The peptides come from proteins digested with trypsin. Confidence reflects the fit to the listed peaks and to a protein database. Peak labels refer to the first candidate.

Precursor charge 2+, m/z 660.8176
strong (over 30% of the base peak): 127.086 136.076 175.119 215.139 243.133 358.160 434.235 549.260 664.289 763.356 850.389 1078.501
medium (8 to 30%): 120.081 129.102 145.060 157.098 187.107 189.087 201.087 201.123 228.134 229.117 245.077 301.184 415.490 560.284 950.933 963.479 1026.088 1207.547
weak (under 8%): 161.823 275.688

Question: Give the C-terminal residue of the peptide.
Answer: Arginine, symbol R.

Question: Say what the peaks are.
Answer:
175.12 y1
434.24 y4
549.26 y5
664.29 y6
763.36 y7
850.39 y8
963.48 y9
1078.50 y10
1207.55 y11
243.13 b2
358.16 b3
215.14 a2
187.11 int(SV)
189.09 int(TS)
201.12 int(LS)
229.12 int(DL)
245.08 int(ED)

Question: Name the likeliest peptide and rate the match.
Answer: IEDLSVDDATSR [firm]